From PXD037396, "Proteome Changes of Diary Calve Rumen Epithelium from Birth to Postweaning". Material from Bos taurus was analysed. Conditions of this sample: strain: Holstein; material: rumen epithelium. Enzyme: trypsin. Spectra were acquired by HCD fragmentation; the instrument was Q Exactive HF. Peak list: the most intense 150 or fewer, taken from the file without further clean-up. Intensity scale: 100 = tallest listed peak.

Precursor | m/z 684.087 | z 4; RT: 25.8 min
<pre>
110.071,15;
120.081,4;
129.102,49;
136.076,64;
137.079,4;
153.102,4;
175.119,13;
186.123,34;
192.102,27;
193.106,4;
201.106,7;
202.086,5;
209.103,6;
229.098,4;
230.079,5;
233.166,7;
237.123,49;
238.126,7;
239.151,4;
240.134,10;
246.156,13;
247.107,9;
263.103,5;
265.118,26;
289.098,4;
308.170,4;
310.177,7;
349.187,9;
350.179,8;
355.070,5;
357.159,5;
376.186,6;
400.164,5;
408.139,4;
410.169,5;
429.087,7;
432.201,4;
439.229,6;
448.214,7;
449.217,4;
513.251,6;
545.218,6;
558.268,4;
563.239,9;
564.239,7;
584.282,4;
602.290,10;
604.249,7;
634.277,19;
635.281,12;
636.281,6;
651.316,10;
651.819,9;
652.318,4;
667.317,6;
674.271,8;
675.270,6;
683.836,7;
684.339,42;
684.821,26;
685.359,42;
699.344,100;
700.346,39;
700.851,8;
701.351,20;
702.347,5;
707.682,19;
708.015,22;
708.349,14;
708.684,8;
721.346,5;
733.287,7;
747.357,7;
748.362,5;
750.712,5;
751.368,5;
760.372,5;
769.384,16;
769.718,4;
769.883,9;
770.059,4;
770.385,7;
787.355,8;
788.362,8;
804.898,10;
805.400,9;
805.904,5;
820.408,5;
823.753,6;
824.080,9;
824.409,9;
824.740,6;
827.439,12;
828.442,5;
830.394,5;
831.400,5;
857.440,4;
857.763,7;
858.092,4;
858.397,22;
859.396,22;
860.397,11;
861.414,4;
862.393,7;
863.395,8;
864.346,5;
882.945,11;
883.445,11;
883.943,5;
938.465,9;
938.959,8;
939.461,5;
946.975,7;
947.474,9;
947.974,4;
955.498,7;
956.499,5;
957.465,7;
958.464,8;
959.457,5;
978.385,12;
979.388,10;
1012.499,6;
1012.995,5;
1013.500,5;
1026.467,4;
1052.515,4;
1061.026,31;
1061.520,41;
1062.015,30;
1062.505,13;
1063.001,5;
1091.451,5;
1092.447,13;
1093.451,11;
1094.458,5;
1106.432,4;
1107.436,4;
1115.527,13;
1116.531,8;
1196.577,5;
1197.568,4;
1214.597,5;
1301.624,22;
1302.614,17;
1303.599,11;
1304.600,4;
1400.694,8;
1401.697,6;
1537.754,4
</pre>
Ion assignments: 175.119 = y1; 439.229 = y3; 602.290 = y4; 699.344 = y5; 350.179 = y5(2+); 827.439 = y6; 955.498 = y7; 1115.527 = y8; 558.268 = y8(2+); 1214.597 = y9; 1301.624 = y10; 651.316 = y10(2+); 1400.694 = y11; 1537.754 = y12; 769.384 = y12(2+); 513.251 = y12(3+); 804.898 = y13(2+); 882.945 = y15(2+); 946.975 = y16(2+); 1012.499 = y17(2+); 1061.026 = y18(2+); 707.682 = y18(3+); 823.753 = y21(3+); 265.118 = b2; 1026.467 = b9; 1196.577 = b11; 667.317 = b12(2+); 760.372 = b14(2+); 584.282 = y4-H2O; 938.465 = y7-NH3; 1052.515 = y18-NH3(2+); 247.107 = b2-H2O; 410.169 = b3-H2O; 751.368 = b14-H2O(2+); 237.123 = a2; 186.123 = internal GK; 201.106 = internal PM-CO; 209.103 = internal AH; 229.098 = internal PM; 289.098 = internal C[+57.0215]Q; 308.170 = internal VAH; 349.187 = internal YGK; 357.159 = internal PMQ; 110.071 = imm. H; 136.076 = imm. Y; 137.079 = imm. Y M+1; 238.126 = a2 M+1; 651.819 = y10(2+) M+1; 652.318 = y10(2+) M+2; 700.346 = y5 M+1; 701.351 = y5 M+2; 708.015 = y18(3+) M+1; 708.349 = y18(3+) M+2; 708.684 = y18(3+) M+3; 769.883 = y12(2+) M+1; 770.385 = y12(2+) M+2; 805.400 = y13(2+) M+1; 805.904 = y13(2+) M+2; 824.080 = y21(3+) M+1; 824.409 = y21(3+) M+2; 824.740 = y21(3+) M+3; 828.442 = y6 M+1; 883.445 = y15(2+) M+1; 883.943 = y15(2+) M+2; 939.461 = y7-NH3 M+1; 947.474 = y16(2+) M+1; 947.974 = y16(2+) M+2; 956.499 = y7 M+1; 1012.995 = y17(2+) M+1; 1013.500 = y17(2+) M+2; 1061.520 = y18(2+) M+1; 1062.015 = y18(2+) M+2; 1116.531 = y8 M+1; 1401.697 = y11 M+1
Likeliest peptide: YTYGKPMQGVAHVSVC[+57.0215]QKPYTYR, probability 99%
Modified residues: carbamidomethylation on C16; Monoisotopic mass: 2732.3203 Da; Matched intensity: 57%; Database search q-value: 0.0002; Taxon: Bos taurus; Residues the ladder does not order: Y1-T2, Y3-K5, T21-Y22
Looks chimeric with: GDRSEELAVNDDLADSDAR, 3+, precursor 683.30. Ions: 246.156 = y2; 448.214 = y4; 563.239 = y5; 634.277 = y6; 674.271 = b6; 747.357 = y7; 787.355 = b7; 858.397 = b8; 862.393 = y8; 957.465 = b9; 1091.451 = y10